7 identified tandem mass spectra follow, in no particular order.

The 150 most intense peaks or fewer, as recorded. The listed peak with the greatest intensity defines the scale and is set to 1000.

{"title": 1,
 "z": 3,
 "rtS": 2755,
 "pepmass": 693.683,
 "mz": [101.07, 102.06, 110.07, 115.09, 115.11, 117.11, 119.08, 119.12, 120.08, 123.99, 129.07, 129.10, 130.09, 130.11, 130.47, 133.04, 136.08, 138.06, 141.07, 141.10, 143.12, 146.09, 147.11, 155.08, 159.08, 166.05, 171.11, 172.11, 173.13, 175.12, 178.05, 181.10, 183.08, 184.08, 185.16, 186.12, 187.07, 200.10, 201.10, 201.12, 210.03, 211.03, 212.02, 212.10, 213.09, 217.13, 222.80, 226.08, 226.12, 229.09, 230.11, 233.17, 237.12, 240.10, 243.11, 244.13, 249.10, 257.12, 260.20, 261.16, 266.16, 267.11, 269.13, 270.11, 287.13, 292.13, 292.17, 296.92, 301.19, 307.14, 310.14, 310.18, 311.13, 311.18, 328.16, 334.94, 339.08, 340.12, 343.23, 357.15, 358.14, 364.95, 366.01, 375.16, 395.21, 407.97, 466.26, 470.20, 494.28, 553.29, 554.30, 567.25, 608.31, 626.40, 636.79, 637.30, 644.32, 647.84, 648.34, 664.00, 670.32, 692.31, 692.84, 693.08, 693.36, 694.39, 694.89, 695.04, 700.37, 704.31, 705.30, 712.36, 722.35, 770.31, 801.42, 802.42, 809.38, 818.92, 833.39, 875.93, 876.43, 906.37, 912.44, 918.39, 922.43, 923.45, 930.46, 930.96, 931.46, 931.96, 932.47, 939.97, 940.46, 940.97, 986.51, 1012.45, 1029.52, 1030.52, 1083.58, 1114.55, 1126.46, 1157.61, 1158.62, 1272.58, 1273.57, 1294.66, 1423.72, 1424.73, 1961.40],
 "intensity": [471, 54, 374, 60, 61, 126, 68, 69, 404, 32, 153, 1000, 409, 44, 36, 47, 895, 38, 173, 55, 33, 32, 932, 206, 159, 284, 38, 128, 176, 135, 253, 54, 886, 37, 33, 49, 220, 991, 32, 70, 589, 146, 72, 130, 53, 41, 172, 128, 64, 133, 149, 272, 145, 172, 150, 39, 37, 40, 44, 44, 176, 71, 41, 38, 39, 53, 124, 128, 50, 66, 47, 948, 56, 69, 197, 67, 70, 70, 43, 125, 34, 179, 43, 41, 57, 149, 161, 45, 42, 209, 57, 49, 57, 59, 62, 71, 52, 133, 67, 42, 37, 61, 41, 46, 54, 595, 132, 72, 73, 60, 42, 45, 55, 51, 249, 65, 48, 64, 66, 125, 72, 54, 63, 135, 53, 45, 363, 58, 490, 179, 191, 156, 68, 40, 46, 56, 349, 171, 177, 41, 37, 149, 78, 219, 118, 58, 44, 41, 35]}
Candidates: {"AQQNNVEHKVETFSGVYK as its M+1 isotope": "90%"}
Assigned peaks:
- y1, 147.11
- y2, 310.18
- y4, 466.26
- y5, 553.29
- y6, 700.37
- y7, 801.42
- y8, 930.46
- y9, 1029.52
- y10, 1157.61
- y11, 1294.66
- y11++, 647.84
- y12, 1423.72
- y12++, 712.36
- y14++, 818.92
- y15++, 875.93
- y16++, 939.97
- b2, 200.10
- b3, 328.16
- y1-H2O, 129.10
- y1-NH3, 130.09
- y2-H2O, 292.17
- y8-H2O, 912.44
- y16-NH3++, 931.46
- b2-NH3, 183.08
- b3-NH3, 311.13
- b6-H2O, 637.30
- a2, 172.11
- int. SGV-H2O, 226.12
- int. NN, 229.09
- int. QN, 243.11
- int. SGV, 244.13
- int. EH-H2O, 249.10
- int. QQ, 257.12
- int. HK, 266.16
- int. EH, 267.11
- int. FSG, 292.13
- int. QNN, 357.15
- int. EHK, 395.21
- immonium Q, 101.07
- immonium E, 102.06
- immonium H, 110.07
- immonium F, 120.08
- immonium Y, 136.08
- y1-H2O isotope, 130.11
- b2-NH3 isotope, 184.08
- y2 isotope, 311.18
- y5 isotope, 554.30
- y11++ isotope, 648.34
- y7 isotope, 802.42
- y15++ isotope, 876.43
- y16-NH3++ isotope, 931.96
- y16-NH3++ 2nd isotope, 932.47
- y16++ isotope, 940.46
- y16++ 2nd isotope, 940.97
- y9 isotope, 1030.52
- y10 isotope, 1158.62
- y12 isotope, 1424.73

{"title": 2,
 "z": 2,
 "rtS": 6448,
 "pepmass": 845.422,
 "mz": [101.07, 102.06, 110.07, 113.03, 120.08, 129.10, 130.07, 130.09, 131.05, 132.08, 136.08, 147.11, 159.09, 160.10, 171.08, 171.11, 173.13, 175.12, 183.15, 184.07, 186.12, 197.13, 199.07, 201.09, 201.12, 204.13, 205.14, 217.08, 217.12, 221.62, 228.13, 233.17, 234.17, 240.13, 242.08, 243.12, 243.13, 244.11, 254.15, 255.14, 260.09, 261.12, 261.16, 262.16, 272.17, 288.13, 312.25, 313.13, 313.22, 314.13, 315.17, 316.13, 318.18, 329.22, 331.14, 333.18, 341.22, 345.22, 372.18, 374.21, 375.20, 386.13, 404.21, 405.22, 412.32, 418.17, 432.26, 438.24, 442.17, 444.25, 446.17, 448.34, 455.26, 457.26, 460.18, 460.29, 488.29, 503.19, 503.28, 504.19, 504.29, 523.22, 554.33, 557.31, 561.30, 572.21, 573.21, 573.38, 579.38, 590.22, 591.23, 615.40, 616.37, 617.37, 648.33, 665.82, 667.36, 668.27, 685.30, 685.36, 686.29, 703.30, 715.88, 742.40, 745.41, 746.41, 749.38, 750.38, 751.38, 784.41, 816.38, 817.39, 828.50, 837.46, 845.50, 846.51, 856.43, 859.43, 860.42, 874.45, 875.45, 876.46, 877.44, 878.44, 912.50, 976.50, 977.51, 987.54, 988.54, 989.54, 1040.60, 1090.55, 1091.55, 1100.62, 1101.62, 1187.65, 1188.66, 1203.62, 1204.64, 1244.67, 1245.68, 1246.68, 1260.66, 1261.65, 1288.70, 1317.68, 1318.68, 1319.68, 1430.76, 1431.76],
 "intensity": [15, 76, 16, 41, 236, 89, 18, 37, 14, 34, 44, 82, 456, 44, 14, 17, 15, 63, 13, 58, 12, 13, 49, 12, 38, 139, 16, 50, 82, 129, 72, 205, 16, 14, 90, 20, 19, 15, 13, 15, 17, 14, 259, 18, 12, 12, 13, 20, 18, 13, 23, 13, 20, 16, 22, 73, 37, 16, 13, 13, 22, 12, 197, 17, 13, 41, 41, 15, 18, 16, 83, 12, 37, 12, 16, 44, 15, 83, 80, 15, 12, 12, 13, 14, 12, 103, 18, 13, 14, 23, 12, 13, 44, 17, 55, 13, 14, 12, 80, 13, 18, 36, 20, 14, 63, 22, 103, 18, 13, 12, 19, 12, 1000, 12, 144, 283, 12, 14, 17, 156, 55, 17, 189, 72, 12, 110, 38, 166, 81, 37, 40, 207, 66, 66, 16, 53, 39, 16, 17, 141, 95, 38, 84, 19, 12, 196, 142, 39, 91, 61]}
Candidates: {"(carb)-SEWGSLLEELVAEGK": "99%"}
Assigned peaks:
- y1, 147.11
- y2, 204.13
- y3, 333.18
- y4, 404.21
- y5, 503.28
- y6, 616.37
- y7, 745.41
- y8, 874.45
- y9, 987.54
- y10, 1100.62
- y11, 1187.65
- y12, 1244.67
- y13, 1430.76
- y13++, 715.88
- b1, 131.05
- b2, 260.09
- b3, 446.17
- b4, 503.19
- b5, 590.22
- b6, 703.30
- b7, 816.38
- y1-H2O, 129.10
- y1-NH3, 130.09
- y2-H2O, 186.12
- y3-H2O, 315.17
- b2-H2O, 242.08
- b5-H2O, 572.21
- b6-H2O, 685.30
- a3, 418.17
- int. WGS-H2O, 313.13
- int. WGS, 331.14
- int. LEE, 372.18
- int. EWGS, 460.18
- immonium E, 102.06
- immonium W, 159.09
- immonium W isotope, 160.10
- y2 isotope, 205.14
- y4 isotope, 405.22
- b4 isotope, 504.19
- y5 isotope, 504.29
- b5-H2O isotope, 573.21
- b5 isotope, 591.23
- y6 isotope, 617.37
- y7 isotope, 746.41
- b7 isotope, 817.39
- y8 isotope, 875.45
- y8 2nd isotope, 876.46
- y9 isotope, 988.54
- y9 2nd isotope, 989.54
- y10 isotope, 1101.62
- y11 isotope, 1188.66
- y12 isotope, 1245.68
- y12 2nd isotope, 1246.68
- y13 isotope, 1431.76

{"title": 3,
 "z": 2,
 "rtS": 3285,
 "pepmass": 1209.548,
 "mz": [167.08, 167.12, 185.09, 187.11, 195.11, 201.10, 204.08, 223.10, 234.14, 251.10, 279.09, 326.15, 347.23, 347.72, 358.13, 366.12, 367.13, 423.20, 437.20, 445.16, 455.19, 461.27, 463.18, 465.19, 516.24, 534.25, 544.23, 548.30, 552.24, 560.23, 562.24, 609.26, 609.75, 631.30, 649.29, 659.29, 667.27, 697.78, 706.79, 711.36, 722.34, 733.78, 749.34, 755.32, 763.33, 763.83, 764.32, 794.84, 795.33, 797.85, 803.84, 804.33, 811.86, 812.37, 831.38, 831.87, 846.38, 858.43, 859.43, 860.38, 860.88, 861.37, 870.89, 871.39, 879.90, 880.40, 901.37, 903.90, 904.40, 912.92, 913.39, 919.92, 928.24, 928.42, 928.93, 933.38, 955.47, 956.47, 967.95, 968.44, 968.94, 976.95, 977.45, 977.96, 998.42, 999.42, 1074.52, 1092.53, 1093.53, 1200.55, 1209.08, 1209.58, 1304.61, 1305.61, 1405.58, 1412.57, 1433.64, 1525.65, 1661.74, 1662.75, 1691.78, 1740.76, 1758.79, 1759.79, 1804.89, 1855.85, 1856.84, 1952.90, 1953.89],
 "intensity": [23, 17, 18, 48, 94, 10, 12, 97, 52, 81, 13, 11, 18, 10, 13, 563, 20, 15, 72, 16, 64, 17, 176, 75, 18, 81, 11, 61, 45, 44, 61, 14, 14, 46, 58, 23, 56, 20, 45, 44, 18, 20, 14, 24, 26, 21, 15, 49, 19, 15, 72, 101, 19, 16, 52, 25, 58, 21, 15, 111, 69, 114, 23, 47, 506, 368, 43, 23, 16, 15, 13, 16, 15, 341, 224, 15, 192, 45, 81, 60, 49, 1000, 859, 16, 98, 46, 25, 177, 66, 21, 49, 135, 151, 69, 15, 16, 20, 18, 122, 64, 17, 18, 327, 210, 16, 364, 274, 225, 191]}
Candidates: {"SYDVPPPPMEPDHPFYSNISK as its M+1 isotope": "90%"}
Assigned peaks:
- y2, 234.14
- y3, 347.23
- y4, 461.27
- y5, 548.30
- y6, 711.36
- y7, 858.43
- y8, 955.47
- y9, 1092.53
- y11, 1304.61
- y12, 1433.64
- y14, 1661.74
- y14++, 831.38
- y15, 1758.79
- y15++, 879.90
- y16, 1855.85
- y16++, 928.42
- y17, 1952.90
- y17++, 976.95
- b2, 251.10
- b3, 366.12
- b4, 465.19
- b5, 562.24
- b6, 659.29
- y9-H2O, 1074.52
- y15-H2O++, 870.89
- y15-NH3++, 871.39
- y16-NH3++, 919.92
- y17-H2O++, 967.95
- b5-H2O, 544.23
- a2, 223.10
- a4, 437.20
- a5, 534.25
- a6, 631.30
- int. PP-CO, 167.12
- int. PP, 195.11
- int. YD, 279.09
- int. PPPM, 423.20
- int. PPME, 455.19
- int. PPPME, 552.24
- int. PFYSN, 609.26
- int. PPPPME, 649.29
- int. PPMEPD, 667.27
- int. PFYSNI, 722.34
- b3 isotope, 367.13
- y14++ isotope, 831.87
- y7 isotope, 859.43
- y15++ isotope, 880.40
- y16++ isotope, 928.93
- y8 isotope, 956.47
- y17-H2O++ isotope, 968.44
- y17-H2O++ 2nd isotope, 968.94
- y17++ isotope, 977.45
- y17++ 2nd isotope, 977.96
- y9 isotope, 1093.53
- y11 isotope, 1305.61
- y14 isotope, 1662.75
- y15 isotope, 1759.79
- y16 isotope, 1856.84
- y17 isotope, 1953.89

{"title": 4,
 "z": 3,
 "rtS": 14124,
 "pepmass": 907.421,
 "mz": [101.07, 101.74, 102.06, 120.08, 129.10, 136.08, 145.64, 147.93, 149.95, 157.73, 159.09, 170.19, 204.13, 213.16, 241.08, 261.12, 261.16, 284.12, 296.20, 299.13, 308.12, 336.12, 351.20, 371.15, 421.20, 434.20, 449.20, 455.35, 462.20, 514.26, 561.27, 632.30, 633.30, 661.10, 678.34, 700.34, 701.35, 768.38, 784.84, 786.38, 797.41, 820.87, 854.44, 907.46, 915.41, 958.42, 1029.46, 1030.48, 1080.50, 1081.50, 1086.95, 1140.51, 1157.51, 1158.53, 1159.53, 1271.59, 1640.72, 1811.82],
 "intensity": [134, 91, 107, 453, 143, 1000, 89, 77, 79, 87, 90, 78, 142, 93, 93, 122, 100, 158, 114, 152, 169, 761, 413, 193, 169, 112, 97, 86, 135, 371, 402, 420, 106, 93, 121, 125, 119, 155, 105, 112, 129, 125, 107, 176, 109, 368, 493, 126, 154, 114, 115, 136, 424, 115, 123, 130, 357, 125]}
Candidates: {"N(deam)GYIPSNYVAPADSIQAEEWYFGK": "90%"}
Assigned peaks:
- y2, 204.13
- y3, 351.20
- y4, 514.26
- y5, 700.34
- y7, 958.42
- y8, 1029.46
- y9, 1157.51
- y14, 1640.72
- y14++, 820.87
- b3, 336.12
- b4, 449.20
- b10, 1080.50
- y1-H2O, 129.10
- y9-NH3, 1140.51
- b11-H2O, 1159.53
- a3, 308.12
- a4, 421.20
- int. PAD, 284.12
- int. PSN, 299.13
- int. PADS, 371.15
- int. PSNY, 462.20
- immonium Q, 101.07
- immonium E, 102.06
- immonium F, 120.08
- immonium Y, 136.08
- immonium W, 159.09
- b10 isotope, 1081.50

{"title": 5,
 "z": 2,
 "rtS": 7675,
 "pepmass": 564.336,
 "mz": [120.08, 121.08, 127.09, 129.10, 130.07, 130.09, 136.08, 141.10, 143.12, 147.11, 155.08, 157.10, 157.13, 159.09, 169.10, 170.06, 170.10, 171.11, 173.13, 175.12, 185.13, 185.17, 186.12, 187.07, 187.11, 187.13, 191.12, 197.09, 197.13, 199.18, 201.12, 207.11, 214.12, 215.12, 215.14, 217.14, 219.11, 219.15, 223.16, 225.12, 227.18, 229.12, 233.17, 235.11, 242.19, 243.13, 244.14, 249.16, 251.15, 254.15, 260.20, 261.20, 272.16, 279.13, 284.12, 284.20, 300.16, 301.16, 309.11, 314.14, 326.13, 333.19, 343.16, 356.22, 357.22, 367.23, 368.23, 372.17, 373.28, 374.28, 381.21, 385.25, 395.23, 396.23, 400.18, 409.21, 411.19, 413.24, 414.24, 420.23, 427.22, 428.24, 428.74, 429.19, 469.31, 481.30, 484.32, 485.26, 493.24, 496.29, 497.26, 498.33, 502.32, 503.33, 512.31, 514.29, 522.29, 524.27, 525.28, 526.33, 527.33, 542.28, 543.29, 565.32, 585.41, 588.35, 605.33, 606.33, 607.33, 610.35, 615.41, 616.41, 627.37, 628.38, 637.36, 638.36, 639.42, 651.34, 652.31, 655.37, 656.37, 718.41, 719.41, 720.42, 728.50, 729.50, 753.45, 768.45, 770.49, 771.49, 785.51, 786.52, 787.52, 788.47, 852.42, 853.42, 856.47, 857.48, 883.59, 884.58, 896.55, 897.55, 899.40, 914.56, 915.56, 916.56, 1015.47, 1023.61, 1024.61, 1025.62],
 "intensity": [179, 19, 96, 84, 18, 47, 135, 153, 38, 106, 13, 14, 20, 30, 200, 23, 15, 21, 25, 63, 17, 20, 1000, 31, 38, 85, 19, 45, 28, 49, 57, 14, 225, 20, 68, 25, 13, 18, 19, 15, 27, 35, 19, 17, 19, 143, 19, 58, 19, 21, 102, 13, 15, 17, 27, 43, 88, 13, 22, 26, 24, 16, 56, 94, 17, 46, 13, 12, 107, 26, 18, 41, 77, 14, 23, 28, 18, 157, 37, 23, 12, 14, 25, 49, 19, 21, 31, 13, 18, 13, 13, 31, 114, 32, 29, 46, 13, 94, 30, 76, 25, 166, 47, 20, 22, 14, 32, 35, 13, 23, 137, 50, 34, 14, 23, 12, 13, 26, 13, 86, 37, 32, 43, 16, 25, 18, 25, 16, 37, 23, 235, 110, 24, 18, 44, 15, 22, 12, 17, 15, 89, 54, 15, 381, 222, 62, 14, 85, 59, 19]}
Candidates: {"NVQ(deam)GIIEILK": "99%"}
Assigned peaks:
- y1, 147.11
- y2, 260.20
- y3, 373.28
- y4, 502.32
- y5, 615.41
- y6, 728.50
- y7, 785.51
- y8, 914.56
- b2, 214.12
- b3, 343.16
- b4, 400.18
- y1-H2O, 129.10
- y1-NH3, 130.09
- y2-H2O, 242.19
- y4-H2O, 484.32
- y8-H2O, 896.55
- b2-NH3, 197.09
- b3-NH3, 326.13
- a2, 186.12
- int. GI-CO, 143.12
- int. GI, 171.11
- int. Q(deam)G, 187.07
- int. II-CO, 199.18
- int. VQ(deam)-CO, 201.12
- int. IE-CO, 215.14
- int. IE-H2O, 225.12
- int. II, 227.18
- int. VQ(deam), 229.12
- int. IE, 243.13
- int. GII, 284.20
- int. Q(deam)GI, 300.16
- int. IIE, 356.22
- int. Q(deam)GII, 413.24
- a2 isotope, 187.13
- b2 isotope, 215.12
- int. IE isotope, 244.14
- y2 isotope, 261.20
- int. Q(deam)GI isotope, 301.16
- int. IIE isotope, 357.22
- y3 isotope, 374.28
- int. Q(deam)GII isotope, 414.24
- y4 isotope, 503.33
- y5 isotope, 616.41
- y6 isotope, 729.50
- y7 isotope, 786.52
- y7 2nd isotope, 787.52
- y8-H2O isotope, 897.55
- y8 isotope, 915.56
- y8 2nd isotope, 916.56

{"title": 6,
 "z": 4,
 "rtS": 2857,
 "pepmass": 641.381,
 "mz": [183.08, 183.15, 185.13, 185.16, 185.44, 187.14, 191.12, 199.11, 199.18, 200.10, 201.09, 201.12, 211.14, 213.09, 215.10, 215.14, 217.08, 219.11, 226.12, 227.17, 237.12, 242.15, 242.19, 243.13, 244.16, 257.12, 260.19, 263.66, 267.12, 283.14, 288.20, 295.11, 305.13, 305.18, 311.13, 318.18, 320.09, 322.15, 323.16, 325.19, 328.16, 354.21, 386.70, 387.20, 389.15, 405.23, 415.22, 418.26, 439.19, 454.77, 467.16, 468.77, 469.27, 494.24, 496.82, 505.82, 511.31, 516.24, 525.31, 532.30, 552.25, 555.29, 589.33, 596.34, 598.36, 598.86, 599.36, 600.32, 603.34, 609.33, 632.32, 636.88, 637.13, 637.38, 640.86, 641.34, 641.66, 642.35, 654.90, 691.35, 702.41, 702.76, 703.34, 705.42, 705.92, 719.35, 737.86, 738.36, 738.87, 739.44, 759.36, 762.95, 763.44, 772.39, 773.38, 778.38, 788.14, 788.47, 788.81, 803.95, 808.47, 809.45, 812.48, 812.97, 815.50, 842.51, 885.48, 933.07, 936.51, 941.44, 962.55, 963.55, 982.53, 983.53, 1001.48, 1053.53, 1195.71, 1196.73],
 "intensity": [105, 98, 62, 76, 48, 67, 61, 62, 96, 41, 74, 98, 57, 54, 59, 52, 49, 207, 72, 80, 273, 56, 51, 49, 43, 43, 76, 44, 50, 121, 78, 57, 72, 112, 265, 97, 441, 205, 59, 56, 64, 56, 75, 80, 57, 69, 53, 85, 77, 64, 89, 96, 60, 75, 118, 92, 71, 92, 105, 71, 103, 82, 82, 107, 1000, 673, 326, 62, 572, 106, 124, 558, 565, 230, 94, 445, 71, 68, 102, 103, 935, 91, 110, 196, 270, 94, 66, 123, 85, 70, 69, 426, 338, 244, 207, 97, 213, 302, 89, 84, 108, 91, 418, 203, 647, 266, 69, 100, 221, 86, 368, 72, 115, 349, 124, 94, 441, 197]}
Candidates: {"EAGAQLKKLVDTLPQKPRESIIK": "99%"}
Assigned peaks:
- y2, 260.19
- y3++, 187.14
- y7, 842.51
- y10, 1195.71
- y10++, 598.36
- y11++, 654.90
- y12++, 705.42
- y13++, 762.95
- y16++, 933.07
- y18+++, 702.76
- y21+++, 788.14
- b2, 201.09
- y2-H2O, 242.19
- y14-NH3++, 803.95
- b2-H2O, 183.08
- b4-H2O, 311.13
- b5-H2O, 439.19
- b8-H2O, 808.47
- b8-NH3, 809.45
- b10-NH3++, 511.31
- p-H2O++++, 636.88
- p-NH3++++, 637.13
- int. AGA, 200.10
- int. GAQ, 257.12
- int. AGAQ, 328.16
- int. PQK, 354.21
- y10++ isotope, 598.86
- y10++ 2nd isotope, 599.36
- p-NH3++++ isotope, 637.38
- y12++ isotope, 705.92
- y21+++ isotope, 788.47
- y21+++ 2nd isotope, 788.81

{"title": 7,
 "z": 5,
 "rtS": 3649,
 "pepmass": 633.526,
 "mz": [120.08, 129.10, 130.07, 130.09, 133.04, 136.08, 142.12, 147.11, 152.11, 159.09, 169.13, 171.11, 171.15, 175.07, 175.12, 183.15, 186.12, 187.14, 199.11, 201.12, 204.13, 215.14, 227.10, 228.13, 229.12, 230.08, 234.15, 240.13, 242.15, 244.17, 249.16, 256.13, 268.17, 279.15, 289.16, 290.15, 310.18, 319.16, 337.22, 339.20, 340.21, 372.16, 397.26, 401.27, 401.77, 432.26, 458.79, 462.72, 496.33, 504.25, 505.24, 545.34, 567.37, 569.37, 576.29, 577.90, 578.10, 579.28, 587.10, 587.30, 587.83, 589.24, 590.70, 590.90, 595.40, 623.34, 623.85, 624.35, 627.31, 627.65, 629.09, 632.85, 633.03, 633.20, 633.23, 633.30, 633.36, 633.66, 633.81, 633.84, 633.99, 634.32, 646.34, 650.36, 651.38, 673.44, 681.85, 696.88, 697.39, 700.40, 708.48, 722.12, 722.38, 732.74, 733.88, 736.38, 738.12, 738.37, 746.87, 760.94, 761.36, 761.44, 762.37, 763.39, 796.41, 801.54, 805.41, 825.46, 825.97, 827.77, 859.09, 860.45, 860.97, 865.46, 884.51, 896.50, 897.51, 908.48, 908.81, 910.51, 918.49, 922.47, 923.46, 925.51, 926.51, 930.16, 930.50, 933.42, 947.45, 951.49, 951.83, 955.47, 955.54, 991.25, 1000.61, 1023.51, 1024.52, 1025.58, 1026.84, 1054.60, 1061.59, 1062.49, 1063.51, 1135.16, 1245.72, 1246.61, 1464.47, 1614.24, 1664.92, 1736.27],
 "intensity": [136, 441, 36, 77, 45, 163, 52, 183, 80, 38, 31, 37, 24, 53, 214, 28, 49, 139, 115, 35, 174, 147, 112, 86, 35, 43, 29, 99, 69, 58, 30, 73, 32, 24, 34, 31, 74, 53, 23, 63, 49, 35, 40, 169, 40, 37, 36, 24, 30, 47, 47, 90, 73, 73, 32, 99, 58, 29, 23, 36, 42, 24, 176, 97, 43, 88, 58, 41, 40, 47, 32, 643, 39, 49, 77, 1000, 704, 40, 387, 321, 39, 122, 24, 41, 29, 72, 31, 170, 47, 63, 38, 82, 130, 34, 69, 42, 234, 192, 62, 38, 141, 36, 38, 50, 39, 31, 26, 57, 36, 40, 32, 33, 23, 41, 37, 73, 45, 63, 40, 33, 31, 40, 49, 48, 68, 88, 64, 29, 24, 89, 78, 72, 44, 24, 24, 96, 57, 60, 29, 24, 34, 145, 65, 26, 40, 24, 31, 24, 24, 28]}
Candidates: {"LTPEEIERM(ox)VNDAEKFAEEDKKLKER": "99%"}
Assigned peaks:
- y1, 175.12
- y3, 432.26
- y4, 545.34
- y5, 673.44
- y5++, 337.22
- y6, 801.54
- y6++, 401.27
- y7++, 458.79
- y9++, 587.83
- y10++, 623.34
- y11++, 696.88
- y12++, 760.94
- y13++, 825.46
- y14++, 860.97
- y15++, 918.49
- y20+++, 827.77
- y21+++, 865.46
- y22+++, 908.48
- y23+++, 951.49
- b2, 215.14
- a2, 187.14
- immonium F, 120.08
- y6++ isotope, 401.77
- y10++ isotope, 623.85
- y12++ isotope, 761.44
- y13++ isotope, 825.97
- y22+++ isotope, 908.81
- y23+++ isotope, 951.83

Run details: Sample origin: Homo sapiens. Proteins were digested with trypsin. Peptides were fragmented with HCD.